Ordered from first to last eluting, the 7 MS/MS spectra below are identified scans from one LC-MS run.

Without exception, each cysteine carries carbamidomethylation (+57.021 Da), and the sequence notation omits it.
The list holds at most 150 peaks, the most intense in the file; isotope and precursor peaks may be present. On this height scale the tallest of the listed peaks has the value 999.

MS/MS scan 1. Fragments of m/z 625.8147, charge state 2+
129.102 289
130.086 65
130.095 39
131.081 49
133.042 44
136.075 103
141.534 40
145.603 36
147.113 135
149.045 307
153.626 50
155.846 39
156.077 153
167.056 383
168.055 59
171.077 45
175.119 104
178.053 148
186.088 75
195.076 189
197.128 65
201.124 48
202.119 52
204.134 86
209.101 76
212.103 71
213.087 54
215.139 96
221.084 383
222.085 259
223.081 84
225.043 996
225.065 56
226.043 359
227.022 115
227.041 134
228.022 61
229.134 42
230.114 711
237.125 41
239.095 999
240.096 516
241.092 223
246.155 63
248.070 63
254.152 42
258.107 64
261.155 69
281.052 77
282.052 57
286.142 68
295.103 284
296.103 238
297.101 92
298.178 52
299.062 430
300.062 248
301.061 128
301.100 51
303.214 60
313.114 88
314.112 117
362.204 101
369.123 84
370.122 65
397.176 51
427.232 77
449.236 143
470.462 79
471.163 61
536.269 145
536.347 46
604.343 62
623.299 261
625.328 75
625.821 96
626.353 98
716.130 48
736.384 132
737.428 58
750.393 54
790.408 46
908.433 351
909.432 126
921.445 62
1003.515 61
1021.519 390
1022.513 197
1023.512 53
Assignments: 147.113 y1, 204.134 y2, 261.155 y3, 362.204 y4, 449.236 y5, 536.269 y6, 623.299 y7, 736.384 y8, 908.433 y10, 1021.519 y11, 230.114 b2, 129.102 y1-H2O, 130.086 y1-NH3, 1003.515 y11-H2O, 212.103 b2-H2O, 213.087 b2-NH3, 202.119 a2, 286.142 int(LGD), 909.432 y10 13C, 1022.513 y11 13C, 1023.512 y11 13C2
Ranked matches:
1. TQLGDISSSTGGK: 99%

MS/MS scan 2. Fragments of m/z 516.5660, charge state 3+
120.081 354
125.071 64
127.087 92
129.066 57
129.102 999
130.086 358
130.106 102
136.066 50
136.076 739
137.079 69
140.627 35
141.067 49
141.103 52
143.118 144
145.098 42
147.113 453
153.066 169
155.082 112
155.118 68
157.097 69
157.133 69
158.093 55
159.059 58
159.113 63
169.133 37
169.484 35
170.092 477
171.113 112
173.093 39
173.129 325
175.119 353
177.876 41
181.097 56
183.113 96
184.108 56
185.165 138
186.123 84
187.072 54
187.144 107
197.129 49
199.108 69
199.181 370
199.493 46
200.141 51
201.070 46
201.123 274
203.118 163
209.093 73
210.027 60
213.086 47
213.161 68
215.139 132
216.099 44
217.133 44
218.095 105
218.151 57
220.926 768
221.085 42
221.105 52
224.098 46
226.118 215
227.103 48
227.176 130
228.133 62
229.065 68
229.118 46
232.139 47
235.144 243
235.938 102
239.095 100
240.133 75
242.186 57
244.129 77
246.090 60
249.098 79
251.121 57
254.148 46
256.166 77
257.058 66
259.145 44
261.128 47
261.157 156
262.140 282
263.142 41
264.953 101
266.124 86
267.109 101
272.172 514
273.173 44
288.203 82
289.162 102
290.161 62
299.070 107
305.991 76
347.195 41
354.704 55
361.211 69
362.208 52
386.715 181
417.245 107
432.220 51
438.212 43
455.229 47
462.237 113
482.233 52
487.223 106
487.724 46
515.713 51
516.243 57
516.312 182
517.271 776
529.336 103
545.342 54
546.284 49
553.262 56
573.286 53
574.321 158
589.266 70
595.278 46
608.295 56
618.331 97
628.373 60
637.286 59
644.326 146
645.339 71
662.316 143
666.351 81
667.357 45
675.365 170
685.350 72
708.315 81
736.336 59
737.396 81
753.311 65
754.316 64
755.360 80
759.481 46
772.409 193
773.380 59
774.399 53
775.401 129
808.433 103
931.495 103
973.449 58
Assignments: 147.113 y1, 262.140 y2, 361.211 y3, 637.286 y5, 973.449 y8, 487.223 y8++, 246.090 b2, 129.102 y1-H2O, 130.086 y1-NH3, 244.129 y2-H2O, 573.286 y5-CH4SO, 644.326 y6-CH4SO, 229.065 b2-NH3, 218.095 a2, 130.106 y1-H2O 13C, 263.142 y2 13C, 487.724 y8++ 13C
Ranked matches:
1. NMSIEHQAM(+15.99)EVDK: 90%

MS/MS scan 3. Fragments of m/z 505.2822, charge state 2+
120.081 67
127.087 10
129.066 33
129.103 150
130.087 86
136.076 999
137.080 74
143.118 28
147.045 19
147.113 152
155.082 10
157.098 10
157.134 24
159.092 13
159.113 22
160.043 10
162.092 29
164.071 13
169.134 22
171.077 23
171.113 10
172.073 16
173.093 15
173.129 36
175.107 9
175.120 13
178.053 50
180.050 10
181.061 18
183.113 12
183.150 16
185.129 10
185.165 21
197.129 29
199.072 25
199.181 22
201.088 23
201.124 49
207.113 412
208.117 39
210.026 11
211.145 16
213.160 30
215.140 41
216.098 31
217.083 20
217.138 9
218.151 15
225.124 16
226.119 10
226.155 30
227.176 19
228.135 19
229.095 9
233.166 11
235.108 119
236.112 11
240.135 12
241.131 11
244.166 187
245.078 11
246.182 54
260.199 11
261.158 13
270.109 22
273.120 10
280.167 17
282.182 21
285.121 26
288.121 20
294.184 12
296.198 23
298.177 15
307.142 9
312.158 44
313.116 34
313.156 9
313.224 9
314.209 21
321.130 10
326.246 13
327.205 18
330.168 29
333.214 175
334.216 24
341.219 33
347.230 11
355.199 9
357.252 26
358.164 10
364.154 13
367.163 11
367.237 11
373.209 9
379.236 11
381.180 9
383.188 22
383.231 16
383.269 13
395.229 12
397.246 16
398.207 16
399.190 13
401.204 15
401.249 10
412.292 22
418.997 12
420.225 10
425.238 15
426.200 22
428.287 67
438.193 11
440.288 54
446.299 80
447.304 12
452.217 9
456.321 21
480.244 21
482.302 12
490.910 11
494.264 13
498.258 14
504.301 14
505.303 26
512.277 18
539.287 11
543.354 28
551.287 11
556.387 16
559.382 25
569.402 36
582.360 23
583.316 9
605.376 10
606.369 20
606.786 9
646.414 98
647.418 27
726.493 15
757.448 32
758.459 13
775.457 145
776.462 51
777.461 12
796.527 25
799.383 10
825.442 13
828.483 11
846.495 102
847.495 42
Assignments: 147.113 y1, 246.182 y2, 333.214 y3, 446.299 y4, 559.382 y5, 646.414 y6, 775.457 y7, 846.495 y8, 235.108 b2, 364.154 b3, 129.103 y1-H2O, 130.087 y1-NH3, 428.287 y4-H2O, 215.140 y4-NH3++, 757.448 y7-H2O, 828.483 y8-H2O, 207.113 a2, 173.093 int(AE-CO), 173.129 int(SL-CO), 183.113 int(SL-H2O), 199.072 int(ES-H2O), 199.181 int(LI-CO), 201.088 int(AE), 201.124 int(SL), 217.083 int(ES), 227.176 int(LI), 270.109 int(AES-H2O), 288.121 int(AES), 296.198 int(SLI-H2O), 312.158 int(ESL-H2O), 314.209 int(SLI), 330.168 int(ESL), 401.204 int(AESL), 136.076 imm(Y), 137.080 imm(Y) 13C, 208.117 a2 13C, 236.112 b2 13C, 334.216 y3 13C, 447.304 y4 13C, 647.418 y6 13C, 776.462 y7 13C, 777.461 y7 13C2, 847.495 y8 13C
Ranked matches:
1. YAESLISVK: 99%

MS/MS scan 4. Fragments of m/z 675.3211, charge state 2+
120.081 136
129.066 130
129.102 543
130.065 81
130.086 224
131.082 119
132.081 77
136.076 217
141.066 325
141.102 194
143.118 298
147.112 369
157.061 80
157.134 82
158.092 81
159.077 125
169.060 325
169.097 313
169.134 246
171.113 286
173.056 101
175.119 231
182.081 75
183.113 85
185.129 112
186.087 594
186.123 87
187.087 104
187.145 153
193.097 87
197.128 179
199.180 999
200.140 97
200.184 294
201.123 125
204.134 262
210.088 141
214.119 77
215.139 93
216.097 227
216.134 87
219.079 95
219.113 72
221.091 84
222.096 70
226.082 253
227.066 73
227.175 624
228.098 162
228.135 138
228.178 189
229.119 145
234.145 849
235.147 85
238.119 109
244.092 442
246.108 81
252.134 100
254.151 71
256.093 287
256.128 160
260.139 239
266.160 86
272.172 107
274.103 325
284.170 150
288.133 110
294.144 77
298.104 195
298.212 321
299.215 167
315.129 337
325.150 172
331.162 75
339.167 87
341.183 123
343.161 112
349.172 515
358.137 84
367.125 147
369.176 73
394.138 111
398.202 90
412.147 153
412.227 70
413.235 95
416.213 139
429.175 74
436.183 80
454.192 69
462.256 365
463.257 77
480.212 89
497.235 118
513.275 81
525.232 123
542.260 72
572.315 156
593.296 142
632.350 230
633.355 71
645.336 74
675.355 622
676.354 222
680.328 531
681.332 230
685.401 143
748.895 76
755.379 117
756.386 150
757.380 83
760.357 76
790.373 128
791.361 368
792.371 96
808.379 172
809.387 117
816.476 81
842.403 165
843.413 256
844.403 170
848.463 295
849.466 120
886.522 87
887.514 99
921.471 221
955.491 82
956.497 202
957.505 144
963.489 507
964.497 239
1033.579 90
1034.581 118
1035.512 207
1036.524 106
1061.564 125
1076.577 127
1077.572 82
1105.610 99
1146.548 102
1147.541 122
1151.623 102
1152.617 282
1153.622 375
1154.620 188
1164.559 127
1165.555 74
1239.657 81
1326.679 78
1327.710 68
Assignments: 147.112 y1, 234.145 y2, 349.172 y3, 462.256 y4, 593.296 y5, 680.328 y6, 808.379 y7, 921.471 y8, 1035.512 y9, 1164.559 y10, 186.087 b2, 315.129 b3, 429.175 b4, 542.260 b5, 129.102 y1-H2O, 130.086 y1-NH3, 216.134 y2-H2O, 331.162 y3-H2O, 790.373 y7-H2O, 791.361 y7-NH3, 1146.548 y10-H2O, 169.060 b2-NH3, 298.104 b3-NH3, 412.147 b4-NH3, 525.232 b5-NH3, 158.092 a2, 358.137 int(NEN), 235.147 y2 13C, 463.257 y4 13C, 681.332 y6 13C, 809.387 y7 13C, 1036.524 y9 13C, 1165.555 y10 13C
Ranked matches:
1. ANENLQSMIDSK: 99%

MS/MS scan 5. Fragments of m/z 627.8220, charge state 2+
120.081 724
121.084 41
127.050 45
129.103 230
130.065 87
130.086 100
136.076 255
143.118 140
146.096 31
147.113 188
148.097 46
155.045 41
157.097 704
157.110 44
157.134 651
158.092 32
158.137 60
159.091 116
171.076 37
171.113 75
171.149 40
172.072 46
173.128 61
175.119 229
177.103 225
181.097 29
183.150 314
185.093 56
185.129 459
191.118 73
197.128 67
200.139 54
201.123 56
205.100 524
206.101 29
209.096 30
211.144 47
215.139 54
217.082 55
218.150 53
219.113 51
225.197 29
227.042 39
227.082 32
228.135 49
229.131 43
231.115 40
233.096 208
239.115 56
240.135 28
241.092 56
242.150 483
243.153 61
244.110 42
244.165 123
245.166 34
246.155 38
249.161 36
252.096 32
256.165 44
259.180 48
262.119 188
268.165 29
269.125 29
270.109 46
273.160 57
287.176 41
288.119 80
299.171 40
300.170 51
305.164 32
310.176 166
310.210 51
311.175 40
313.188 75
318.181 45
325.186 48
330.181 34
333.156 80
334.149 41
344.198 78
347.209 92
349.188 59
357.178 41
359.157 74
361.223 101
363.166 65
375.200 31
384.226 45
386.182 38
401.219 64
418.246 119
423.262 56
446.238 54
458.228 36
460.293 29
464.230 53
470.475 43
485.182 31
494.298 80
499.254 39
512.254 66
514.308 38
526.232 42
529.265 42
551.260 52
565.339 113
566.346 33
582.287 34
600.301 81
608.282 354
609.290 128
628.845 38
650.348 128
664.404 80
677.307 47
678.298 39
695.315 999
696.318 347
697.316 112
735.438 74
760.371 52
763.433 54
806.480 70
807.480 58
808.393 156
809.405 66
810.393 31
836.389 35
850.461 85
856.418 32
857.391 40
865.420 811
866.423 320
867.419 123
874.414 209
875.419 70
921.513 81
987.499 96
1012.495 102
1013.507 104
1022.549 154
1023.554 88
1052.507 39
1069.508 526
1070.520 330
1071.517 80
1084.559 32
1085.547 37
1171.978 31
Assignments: 147.113 y1, 310.176 y2, 423.262 y3, 494.298 y4, 565.339 y5, 664.404 y6, 735.438 y7, 806.480 y8, 921.513 y9, 1022.549 y10, 233.096 b2, 334.149 b3, 129.103 y1-H2O, 130.086 y1-NH3, 205.100 a2, 136.076 imm(Y), 206.101 a2 13C, 566.346 y5 13C, 807.480 y8 13C, 1023.554 y10 13C
Ranked matches:
1. TMTDAAVAAIYK: 99%
Further peaks fit a co-eluting peptide: ALGFGISGSSMAR, 2+, precursor 627.32. Ions: 175.119 y1, 185.129 b2, 242.150 b3, 246.155 y2, 446.238 b5, 464.230 y4, 551.260 y5, 608.282 y6, 695.315 y7, 865.420 y9, 1012.495 y10, 1069.508 y11

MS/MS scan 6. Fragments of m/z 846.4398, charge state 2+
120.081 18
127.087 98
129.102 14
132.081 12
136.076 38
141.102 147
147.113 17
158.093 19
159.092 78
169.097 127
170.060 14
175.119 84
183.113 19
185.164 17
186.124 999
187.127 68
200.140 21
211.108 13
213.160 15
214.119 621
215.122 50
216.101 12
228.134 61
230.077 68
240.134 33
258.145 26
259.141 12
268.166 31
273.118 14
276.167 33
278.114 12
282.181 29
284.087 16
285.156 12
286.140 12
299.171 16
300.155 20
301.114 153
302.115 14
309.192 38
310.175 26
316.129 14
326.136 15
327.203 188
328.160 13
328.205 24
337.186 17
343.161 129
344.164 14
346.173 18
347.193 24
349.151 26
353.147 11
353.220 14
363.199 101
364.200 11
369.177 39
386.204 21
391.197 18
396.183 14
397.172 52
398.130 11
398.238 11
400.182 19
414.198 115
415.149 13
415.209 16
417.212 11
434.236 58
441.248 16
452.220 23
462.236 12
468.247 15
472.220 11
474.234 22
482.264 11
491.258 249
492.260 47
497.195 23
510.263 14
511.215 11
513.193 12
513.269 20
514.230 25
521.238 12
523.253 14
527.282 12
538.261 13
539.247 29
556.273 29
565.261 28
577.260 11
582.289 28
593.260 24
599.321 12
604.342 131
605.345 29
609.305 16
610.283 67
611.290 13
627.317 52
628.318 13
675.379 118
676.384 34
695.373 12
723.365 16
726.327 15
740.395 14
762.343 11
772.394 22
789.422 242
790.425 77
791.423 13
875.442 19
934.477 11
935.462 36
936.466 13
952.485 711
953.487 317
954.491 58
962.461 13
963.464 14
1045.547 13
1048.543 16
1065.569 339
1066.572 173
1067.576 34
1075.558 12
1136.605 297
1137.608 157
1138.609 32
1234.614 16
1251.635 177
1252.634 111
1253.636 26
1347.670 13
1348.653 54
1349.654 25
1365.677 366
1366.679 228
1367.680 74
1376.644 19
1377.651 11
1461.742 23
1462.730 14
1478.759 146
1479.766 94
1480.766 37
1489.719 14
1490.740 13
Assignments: 175.119 y1, 276.167 y2, 363.199 y3, 434.236 y4, 491.258 y5, 604.342 y6, 675.379 y7, 789.422 y8, 952.485 y9, 1065.569 y10, 1136.605 y11, 1251.635 y12, 1365.677 y13, 1478.759 y14, 214.119 b2, 327.203 b3, 441.248 b4, 556.273 b5, 740.395 b7, 158.093 y1-NH3, 259.141 y2-NH3, 346.173 y3-NH3, 417.212 y4-NH3, 474.234 y5-NH3, 772.394 y8-NH3, 934.477 y9-H2O, 935.462 y9-NH3, 1048.543 y10-NH3, 1234.614 y12-NH3, 1347.670 y13-H2O, 1348.653 y13-NH3, 1461.742 y14-NH3, 309.192 b3-H2O, 310.175 b3-NH3, 538.261 b5-H2O, 539.247 b5-NH3, 609.305 b6-H2O, 610.283 b6-NH3, 723.365 b7-NH3, 186.124 a2, 185.164 int(VI-CO), 200.140 int(IN-CO), 213.160 int(VI), 228.134 int(IN), 230.077 int(ND), 278.114 int(YN), 299.171 int(NAL), 300.155 int(DAI), 301.114 int(NDA), 343.161 int(IND), 349.151 int(YNA), 391.197 int(IYN), 414.198 int(INDA), 462.236 int(AIYN), 136.076 imm(Y), 187.127 a2 13C, 215.122 b2 13C, 302.115 int(NDA) 13C, 328.205 b3 13C, 344.164 int(IND) 13C, 364.200 y3 13C, 492.260 y5 13C, 605.345 y6 13C, 611.290 b6-NH3 13C, 676.384 y7 13C, 790.425 y8 13C, 791.423 y8 13C2, 936.466 y9-NH3 13C, 953.487 y9 13C, 954.491 y9 13C2, 1066.572 y10 13C, 1067.576 y10 13C2, 1137.608 y11 13C, 1138.609 y11 13C2, 1252.634 y12 13C, 1253.636 y12 13C2, 1349.654 y13-NH3 13C, 1366.679 y13 13C, 1367.680 y13 13C2, 1479.766 y14 13C, 1480.766 y14 13C2
Ranked matches:
1. NVINDAIYNALGASTR: 99%

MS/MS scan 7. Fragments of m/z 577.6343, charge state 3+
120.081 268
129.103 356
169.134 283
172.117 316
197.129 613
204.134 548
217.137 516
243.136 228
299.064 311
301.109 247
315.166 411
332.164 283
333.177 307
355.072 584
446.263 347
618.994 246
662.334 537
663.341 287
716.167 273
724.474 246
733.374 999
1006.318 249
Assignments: 204.134 y2, 333.177 y3, 446.263 y4, 662.334 y6, 733.374 y7, 332.164 b3, 129.103 y1-H2O, 315.166 y3-H2O, 217.137 a2, 169.134 int(PV-CO), 197.129 int(PV), 243.136 int(IE), 663.341 y6 13C
Ranked matches:
1. MLSPVIEEVASELEGK: 90%

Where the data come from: Conditions of this sample: organism: Clostridium kluyveri-dominated enrichment culture; material: cell pellet; medium: mineral medium. Peptides were produced with trypsin as the protease. Fragment spectra were generated by HCD and measured on Q Exactive.